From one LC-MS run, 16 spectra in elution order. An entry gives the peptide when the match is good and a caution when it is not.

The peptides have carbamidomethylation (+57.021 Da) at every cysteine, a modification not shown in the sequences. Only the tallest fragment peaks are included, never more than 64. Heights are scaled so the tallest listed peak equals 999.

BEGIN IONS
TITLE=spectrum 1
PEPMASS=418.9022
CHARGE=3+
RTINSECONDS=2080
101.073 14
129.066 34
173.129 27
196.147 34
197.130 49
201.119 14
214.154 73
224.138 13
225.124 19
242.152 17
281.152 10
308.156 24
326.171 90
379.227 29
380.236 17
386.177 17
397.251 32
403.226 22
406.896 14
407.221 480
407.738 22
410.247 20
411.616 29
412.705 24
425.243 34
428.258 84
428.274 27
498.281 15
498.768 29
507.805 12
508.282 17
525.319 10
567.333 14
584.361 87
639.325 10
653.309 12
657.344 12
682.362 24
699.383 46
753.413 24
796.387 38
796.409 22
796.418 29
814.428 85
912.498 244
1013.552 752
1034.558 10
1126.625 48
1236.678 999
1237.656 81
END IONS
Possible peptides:
- QITVNDRPVGR (0.99)
Modifications: none; Formula: C52H91N19O17
Annotated peaks: 1013.552 y9; 407.221 y7++; 912.498 y8; 326.171 b3-NH3; 584.361 y5; 428.258 y4; 214.154 a2; 1126.625 y10; 699.383 y6; 425.243 b4-NH3; 498.768 y9-NH3++; 682.362 y6-NH3; 796.409 y7-NH3; 410.247 y4-H2O; 225.124 b2-NH3; 242.152 b2; 386.177 internal NDR; 498.281 y9-H2O++; 567.333 y5-NH3; 224.138 b2-H2O

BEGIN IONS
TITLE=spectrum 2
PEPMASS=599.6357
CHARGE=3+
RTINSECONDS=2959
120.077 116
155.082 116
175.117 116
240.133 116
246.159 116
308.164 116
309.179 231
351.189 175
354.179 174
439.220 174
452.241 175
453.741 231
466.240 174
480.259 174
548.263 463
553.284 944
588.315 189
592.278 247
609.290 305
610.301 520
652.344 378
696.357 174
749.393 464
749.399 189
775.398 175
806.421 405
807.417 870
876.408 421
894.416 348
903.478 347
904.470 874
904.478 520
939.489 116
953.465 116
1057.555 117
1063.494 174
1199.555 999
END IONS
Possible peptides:
- AVHATEPSTPGPVSFSGR (0.90)
Modifications: none; Formula: C78H121N23O26; Protein: Drug transporter (D915_007900, A0A2H1C1T4); Location: 228-245
Annotated peaks: 749.393 y7; 876.408 b9-H2O; 806.421 y8; 652.344 y6; 894.416 b9; 903.478 y9; 609.290 b6; 452.241 y9++; 466.240 y4; 480.259 b5; 175.117 y1

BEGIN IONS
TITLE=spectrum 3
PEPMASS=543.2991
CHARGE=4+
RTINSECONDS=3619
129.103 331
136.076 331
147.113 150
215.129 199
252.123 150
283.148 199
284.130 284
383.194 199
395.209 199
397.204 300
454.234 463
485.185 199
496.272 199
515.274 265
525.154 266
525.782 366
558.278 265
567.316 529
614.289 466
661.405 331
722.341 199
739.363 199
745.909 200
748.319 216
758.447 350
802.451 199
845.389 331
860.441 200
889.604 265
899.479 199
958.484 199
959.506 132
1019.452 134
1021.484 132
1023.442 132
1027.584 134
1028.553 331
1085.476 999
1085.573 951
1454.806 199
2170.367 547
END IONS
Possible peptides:
- IPDAVALYDGKPATPSEVAKK (0.90)
Modifications: none; Formula: C98H160N24O31; Protein: Xaa-Pro dipeptidase (D915_003212, A0A4E0RIJ6); Location: 115-135
Annotated peaks: 567.316 b6; 454.234 internal PDAVA; 758.447 y7; 129.103 y1-H2O; 136.076 immonium Y; 397.204 b4; 745.909 y14++; 383.194 internal PDAV; 496.272 b5; 802.451 y15++; 958.484 b9; 147.113 y1; 1027.584 y10

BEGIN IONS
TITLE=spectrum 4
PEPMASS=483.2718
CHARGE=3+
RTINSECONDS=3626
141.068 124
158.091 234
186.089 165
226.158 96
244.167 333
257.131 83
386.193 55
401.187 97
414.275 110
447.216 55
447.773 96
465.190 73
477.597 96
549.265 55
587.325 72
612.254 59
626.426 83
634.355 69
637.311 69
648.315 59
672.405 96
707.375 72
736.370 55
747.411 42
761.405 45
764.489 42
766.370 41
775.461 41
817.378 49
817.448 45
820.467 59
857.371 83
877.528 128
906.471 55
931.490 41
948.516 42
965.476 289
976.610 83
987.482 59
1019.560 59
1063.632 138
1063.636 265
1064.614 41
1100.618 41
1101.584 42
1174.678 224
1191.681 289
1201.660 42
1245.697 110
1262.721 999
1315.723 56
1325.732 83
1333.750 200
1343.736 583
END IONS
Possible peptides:
- NAAQSVNHVLGLPK (0.99)
Modifications: none; Formula: C63H106N20O19; Protein: Acid sphingomyelinase phosphodiesterase 3a (D915_001969, A0A4E0S204); Location: 171-184
Annotated peaks: 1262.721 y12; 244.167 y2; 1191.681 y11; 158.091 a2; 1174.678 y11-NH3; 1333.750 y13; 186.089 b2; 1063.632 y10; 877.528 y8; 1245.697 y12-NH3; 414.275 y4; 226.158 y2-H2O; 477.597 precursor-NH3+++; 626.426 y6; 976.610 y9

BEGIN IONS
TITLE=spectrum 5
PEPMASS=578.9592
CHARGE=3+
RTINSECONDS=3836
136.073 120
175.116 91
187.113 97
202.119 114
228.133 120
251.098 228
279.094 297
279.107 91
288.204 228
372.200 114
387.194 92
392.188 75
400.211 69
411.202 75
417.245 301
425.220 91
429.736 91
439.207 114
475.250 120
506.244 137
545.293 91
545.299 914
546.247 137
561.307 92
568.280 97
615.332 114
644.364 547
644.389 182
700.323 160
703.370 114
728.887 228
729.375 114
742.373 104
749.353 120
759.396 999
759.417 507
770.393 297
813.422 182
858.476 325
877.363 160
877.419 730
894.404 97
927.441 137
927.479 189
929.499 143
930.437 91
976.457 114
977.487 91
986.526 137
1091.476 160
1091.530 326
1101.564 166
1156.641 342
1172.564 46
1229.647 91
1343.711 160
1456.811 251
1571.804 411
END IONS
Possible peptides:
- YDLNKDGAVDVQELR (0.99)
Modifications: none; Formula: C74H119N21O27; Protein: EF-hand domain-containing protein (D915_004835, A0A4E0RB20); Location: 53-67
Annotated peaks: 759.396 y6; 545.299 y4; 877.419 b8; 644.364 y5; 1571.804 y14; 858.476 y7; 417.245 y3; 279.094 b2; 251.098 a2; 288.204 y2; 728.887 y13++; 1101.564 y10; 1343.711 y12; 929.499 y8; 546.247 b10++; 986.526 y9; 136.073 immonium Y; 228.133 internal LN; 749.353 b6; 615.332 y11++; 976.457 b9; 439.207 b8++; 742.373 y6-NH3; 175.116 y1; 429.736 y7++; 1229.647 y11; 392.188 b3; 1172.564 b11-H2O

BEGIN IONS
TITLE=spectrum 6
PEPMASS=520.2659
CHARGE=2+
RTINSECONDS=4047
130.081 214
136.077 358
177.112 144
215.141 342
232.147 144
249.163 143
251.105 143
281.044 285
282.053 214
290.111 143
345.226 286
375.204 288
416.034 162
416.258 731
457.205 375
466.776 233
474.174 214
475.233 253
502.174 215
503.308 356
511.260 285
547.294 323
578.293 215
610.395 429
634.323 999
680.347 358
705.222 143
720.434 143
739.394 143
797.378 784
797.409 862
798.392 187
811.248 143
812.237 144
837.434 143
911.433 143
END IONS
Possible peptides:
- ELYSMAIGR (0.99)
Modifications: none; Formula: C45H74N12O14S; Protein: Actin protein 2/3 complex subunit 3 (D915_005855, A0A4E0R870); Location: 94-102
Annotated peaks: 634.323 y6; 797.409 y7; 416.258 y4; 136.077 immonium Y; 215.141 a2; 547.294 y5; 345.226 y3; 511.260 precursor-H2O++

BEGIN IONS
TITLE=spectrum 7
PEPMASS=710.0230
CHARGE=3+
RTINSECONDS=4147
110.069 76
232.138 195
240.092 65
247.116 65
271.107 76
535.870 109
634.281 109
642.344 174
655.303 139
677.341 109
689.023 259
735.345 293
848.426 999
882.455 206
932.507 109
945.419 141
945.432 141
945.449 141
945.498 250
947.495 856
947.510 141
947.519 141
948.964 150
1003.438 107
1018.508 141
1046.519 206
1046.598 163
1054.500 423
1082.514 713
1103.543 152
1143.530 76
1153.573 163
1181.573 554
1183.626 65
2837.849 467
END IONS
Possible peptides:
- M(ox)RQPITSDHVVLTWTDGR (0.90)
Modifications: oxidation on M1; Formula: C91H146N28O29S; Protein: Uncharacterized protein (D915_007343, A0A2H1C3K8); Location: 198-215
Annotated peaks: 848.426 y7; 947.495 y8; 1082.514 b9; 1181.573 b10; 735.345 y6; 882.455 b15-H2O++; 232.138 y2; 642.344 b5; 1153.573 a10; 948.964 b16++; 945.449 b8; 1018.508 b9-CH4SO; 110.069 immonium H; 1183.626 y10

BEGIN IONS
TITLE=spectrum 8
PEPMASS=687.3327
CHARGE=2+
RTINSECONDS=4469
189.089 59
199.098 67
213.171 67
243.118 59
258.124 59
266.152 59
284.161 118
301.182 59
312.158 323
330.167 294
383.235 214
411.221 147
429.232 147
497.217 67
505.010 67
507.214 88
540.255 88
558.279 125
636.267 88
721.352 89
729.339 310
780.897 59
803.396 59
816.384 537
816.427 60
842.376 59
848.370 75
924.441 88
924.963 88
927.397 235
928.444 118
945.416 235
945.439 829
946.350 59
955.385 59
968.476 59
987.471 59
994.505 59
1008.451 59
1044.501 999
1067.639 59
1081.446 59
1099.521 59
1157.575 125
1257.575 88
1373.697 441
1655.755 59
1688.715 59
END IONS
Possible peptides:
- ESIVESSFNAYK (0.90)
Modifications: none; Formula: C61H92N14O22; Protein: Tyrosine 3-monooxygenase/tryptophan 5-monooxygenase activation protein theta polypeptide (D915_008637, A0A4E0RXJ7); Location: 218-229
Annotated peaks: 1044.501 y9; 945.439 y8; 816.384 y7; 312.158 b3-H2O; 330.167 b3; 411.221 b4-H2O; 429.232 b4; 558.279 b5; 1157.575 y10; 189.089 a2

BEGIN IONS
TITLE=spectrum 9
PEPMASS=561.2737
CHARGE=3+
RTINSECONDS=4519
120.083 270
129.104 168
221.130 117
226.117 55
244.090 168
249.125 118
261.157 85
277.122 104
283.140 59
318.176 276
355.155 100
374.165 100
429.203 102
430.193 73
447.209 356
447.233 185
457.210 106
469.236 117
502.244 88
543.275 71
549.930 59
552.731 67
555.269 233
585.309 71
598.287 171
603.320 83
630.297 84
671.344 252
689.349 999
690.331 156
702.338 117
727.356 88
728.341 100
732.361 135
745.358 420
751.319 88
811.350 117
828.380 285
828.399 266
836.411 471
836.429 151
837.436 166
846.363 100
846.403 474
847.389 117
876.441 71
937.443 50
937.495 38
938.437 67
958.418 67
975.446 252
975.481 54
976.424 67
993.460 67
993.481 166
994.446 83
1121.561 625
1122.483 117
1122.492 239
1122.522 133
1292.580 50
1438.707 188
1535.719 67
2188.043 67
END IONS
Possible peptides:
- NEKPEFTFELEGNK (0.99)
Modifications: none; Formula: C75H112N18O26; Protein: Fatty acid-binding protein type 2 (Q7M4G1); Location: 35-48
Annotated peaks: 689.349 y6; 846.403 b7; 836.411 y7; 745.358 b6; 828.380 b7-H2O; 318.176 y3; 120.083 immonium F; 671.344 y6-H2O; 975.446 b8-H2O; 555.269 precursor-H2O+++; 1438.707 y12; 598.287 b5; 129.104 y1-H2O; 244.090 b2; 1122.522 b9; 249.125 internal FT; 702.338 b12-H2O++; 221.130 internal FT-CO; 469.236 b4; 277.122 internal EF; 429.203 y4-H2O; 355.155 b3-NH3; 261.157 y2; 430.193 y4-NH3; 543.275 y5-NH3; 1535.719 b13; 976.424 b8-NH3; 993.460 b8; 226.117 b4-H2O++

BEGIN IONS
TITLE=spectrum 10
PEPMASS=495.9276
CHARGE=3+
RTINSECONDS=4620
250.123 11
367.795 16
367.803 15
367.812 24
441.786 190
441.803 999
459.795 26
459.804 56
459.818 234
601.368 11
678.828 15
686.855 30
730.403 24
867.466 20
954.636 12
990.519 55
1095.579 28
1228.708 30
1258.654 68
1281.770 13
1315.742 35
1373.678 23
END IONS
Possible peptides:
- LNYDLHEELLAR (0.90)
Modifications: none; Formula: C66H104N18O21; Protein: Nicastrin (D915_008711, A0A4E0QYE1); Location: 347-358
Annotated peaks: 1258.654 y10; 686.855 y11++; 1095.579 y9; 730.403 y6; 867.466 y7; 601.368 y5

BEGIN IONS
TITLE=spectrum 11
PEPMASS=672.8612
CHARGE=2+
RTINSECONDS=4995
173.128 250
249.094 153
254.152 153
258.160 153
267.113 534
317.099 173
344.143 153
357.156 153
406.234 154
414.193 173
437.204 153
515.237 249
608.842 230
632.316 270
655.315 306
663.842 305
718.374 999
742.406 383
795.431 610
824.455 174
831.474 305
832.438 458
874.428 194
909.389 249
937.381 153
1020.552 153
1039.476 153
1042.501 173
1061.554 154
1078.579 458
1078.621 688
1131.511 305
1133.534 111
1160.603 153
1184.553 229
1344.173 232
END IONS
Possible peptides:
- EHGLLFLETSAK (0.90)
Modifications: none; Formula: C61H97N15O19; Protein: RAB2B member RAS oncogene family (D915_006595, A0A4E0R3Z6); Location: 140-151
Annotated peaks: 1078.621 y10; 795.431 y7; 267.113 b2; 406.234 y4; 249.094 b2-H2O

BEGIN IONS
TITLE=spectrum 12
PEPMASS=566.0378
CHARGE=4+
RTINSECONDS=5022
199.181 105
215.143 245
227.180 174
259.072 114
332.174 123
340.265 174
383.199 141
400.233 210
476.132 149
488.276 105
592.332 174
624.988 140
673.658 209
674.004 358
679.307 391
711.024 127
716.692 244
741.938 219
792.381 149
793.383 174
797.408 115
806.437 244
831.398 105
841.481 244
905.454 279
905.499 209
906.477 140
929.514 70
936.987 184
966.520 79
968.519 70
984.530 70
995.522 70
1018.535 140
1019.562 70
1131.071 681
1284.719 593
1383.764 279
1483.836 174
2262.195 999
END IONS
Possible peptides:
- IEM(ox)EMEVVTKAEEAVRPAGR (0.50)
- IEMEM(ox)EVVTKAEEAVRPAGR (0.40)
Localization is not certain.
Protein: Myoferlin (D915_000973, A0A4E0RXP6); Location: 1467-1486
Annotated peaks (first sequence): 1131.071 precursor++; 1284.719 y12; 1383.764 y13; 215.143 a2; 716.692 y19+++; 806.437 y15++; 741.938 y14++; 400.233 y4; 592.332 y11++; 383.199 y4-NH3; 966.520 y9-H2O; 984.530 y9

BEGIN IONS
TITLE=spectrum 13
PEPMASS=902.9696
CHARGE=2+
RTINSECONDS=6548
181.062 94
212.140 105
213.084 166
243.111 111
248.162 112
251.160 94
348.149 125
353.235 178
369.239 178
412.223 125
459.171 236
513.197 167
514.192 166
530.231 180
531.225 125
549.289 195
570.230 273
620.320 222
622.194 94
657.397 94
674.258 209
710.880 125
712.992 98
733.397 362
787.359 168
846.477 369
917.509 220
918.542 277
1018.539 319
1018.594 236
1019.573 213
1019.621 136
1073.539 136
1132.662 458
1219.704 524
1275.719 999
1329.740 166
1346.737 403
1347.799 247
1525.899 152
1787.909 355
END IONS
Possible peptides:
- SENQAGSLTALLATEATK (0.90)
Modifications: none; Formula: C75H129N21O30; Protein: ATP-binding cassette sub-family B member (D915_001064, A0A4E0RJ38); Location: 525-542
Annotated peaks: 1275.719 y13; 1346.737 y14; 846.477 y8; 733.397 y7; 1018.594 y10; 620.320 y6; 549.289 y5; 787.359 b8; 513.197 b5-NH3; 1329.740 y14-NH3; 248.162 y2

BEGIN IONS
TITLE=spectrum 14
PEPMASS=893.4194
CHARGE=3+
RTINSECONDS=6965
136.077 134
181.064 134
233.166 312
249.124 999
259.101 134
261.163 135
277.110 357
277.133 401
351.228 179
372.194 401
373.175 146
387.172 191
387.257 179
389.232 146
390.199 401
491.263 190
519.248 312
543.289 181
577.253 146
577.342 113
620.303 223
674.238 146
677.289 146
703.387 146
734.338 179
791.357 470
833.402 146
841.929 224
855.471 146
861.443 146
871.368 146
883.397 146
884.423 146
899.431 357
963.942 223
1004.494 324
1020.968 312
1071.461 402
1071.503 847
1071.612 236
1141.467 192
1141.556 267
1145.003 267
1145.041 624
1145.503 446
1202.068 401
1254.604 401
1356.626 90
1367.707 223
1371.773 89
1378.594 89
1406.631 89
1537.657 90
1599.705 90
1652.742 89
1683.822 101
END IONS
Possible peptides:
- EFLFTNEDWELLHNVNSAEQDK (0.90)
Modifications: none; Formula: C119H172N30O41; Protein: Palmitoyltransferase (D915_006251, A0A4E0R7S1); Location: 95-116
Annotated peaks: 249.124 a2; 1071.503 y18++; 1145.041 b19++; 791.357 y7; 372.194 b3-H2O; 390.199 b3; 1254.604 y11; 899.431 y15++; 233.166 internal FL-CO; 519.248 y4; 1020.968 y17++; 841.929 y14++; 620.303 b5-H2O; 963.942 y16++; 1367.707 y12; 387.172 y7-H2O++; 734.338 b6-H2O; 373.175 y3-NH3; 833.402 y14-NH3++; 261.163 internal FL; 1406.631 b11-H2O

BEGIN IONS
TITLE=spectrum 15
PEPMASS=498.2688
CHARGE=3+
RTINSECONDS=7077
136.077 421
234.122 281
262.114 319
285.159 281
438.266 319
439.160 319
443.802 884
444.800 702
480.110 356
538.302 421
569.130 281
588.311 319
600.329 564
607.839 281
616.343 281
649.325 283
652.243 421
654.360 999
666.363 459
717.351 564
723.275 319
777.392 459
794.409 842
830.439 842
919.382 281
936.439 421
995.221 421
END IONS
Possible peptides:
- NFPQLVQQYLSR (0.90)
Modifications: none; Formula: C68H105N19O19; Protein: Vesicle-associated membrane protein 7 (D915_002216, A0A4E0RDV7); Location: 24-35
Annotated peaks: 794.409 y6; 666.363 y5; 777.392 y6-NH3; 136.077 immonium Y; 538.302 y4; 262.114 b2; 649.325 y5-NH3; 234.122 a2; 607.839 y10-NH3++; 616.343 y10++

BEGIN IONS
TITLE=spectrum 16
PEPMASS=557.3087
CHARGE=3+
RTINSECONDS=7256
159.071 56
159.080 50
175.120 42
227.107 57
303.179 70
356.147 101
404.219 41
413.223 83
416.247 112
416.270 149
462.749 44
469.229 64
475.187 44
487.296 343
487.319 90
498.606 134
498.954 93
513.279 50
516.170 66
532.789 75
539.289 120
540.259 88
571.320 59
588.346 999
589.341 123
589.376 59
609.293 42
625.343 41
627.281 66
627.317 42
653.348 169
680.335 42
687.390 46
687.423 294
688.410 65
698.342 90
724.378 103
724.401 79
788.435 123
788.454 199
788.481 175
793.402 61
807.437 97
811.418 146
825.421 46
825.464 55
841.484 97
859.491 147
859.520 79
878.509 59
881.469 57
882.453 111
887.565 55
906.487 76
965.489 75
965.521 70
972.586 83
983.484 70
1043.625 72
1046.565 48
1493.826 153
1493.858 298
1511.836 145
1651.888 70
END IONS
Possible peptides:
- ASPEEIALATVTALQR (0.99)
Modifications: none; Formula: C72H124N20O25; Protein: Fructose-bisphosphate aldolase (D915_010447, A0A4E0RVU3); Location: 244-259
Annotated peaks: 588.346 y5; 487.296 y4; 687.423 y6; 788.454 y7; 653.348 internal PEEIAL; 1493.826 y14-H2O; 416.270 y3; 859.491 y8; 811.418 b8; 1511.836 y14; 882.453 b9; 356.147 internal PEE; 841.484 y8-H2O; 698.342 b7; 972.586 y9; 965.489 b10-H2O; 1043.625 y10; 303.179 y2; 469.229 internal PEEI; 793.402 b8-H2O; 571.320 y5-NH3; 609.293 b6-H2O; 175.120 y1; 680.335 b7-H2O

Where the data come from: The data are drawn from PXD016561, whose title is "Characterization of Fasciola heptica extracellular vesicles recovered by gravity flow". Source organism: Fasciola hepatica. Recorded for this sample: material: extracellular vesicles from excretory-secretory products; time: adult stage, 5 h culture; extract: gravity flow dialysis isolation. Proteolytic enzyme: trypsin.